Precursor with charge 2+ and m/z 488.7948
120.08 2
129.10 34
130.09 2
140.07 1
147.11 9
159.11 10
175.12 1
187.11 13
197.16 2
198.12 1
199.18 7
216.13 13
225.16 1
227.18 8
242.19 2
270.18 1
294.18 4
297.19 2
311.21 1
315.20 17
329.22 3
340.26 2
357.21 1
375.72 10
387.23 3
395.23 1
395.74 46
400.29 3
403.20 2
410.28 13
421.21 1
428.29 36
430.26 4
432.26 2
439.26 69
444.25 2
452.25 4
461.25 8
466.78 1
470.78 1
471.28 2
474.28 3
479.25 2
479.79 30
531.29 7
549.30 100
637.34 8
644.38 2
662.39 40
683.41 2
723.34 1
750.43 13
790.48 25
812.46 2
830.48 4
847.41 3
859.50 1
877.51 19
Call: VSKIPGTFK, 99%
Elemental formula: C46H77N11O12; Theoretical neutral mass: 975.5753 Da; Intensity explained: 86%; Cleavages seen: 8 of 8; Measured neutral mass: 975.575 Da
Peaks accounted for: 549.30 y5; 439.26 y8++; 395.74 y7++; 662.39 y6; 428.29 b4; 129.10 y1-H2O; 479.79 p-H2O++; 790.48 y7; 877.51 y8; 315.20 b3; 216.13 int. SK; 187.11 b2; 410.28 b4-H2O; 159.11 a2; 147.11 y1; 531.29 y5-H2O; 452.25 y4; 294.18 y2; 430.26 y8-H2O++; 830.48 b8; 329.22 int. SKI; 387.23 y7-NH3++; 400.29 a4; 644.38 y6-H2O; 297.19 b3-H2O; 683.41 b7; 242.19 int. KI; 812.46 b8-H2O; 130.09 y1-NH3; 120.08 imm(F); 403.20 int. PGTF; 859.50 y8-H2O; 198.12 int. SK-H2O; 311.21 int. SKI-H2O; 395.23 y3

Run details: Experimental condition: run type: standard. Fragmented by HCD. No biological sample was used; the peptides were synthesised.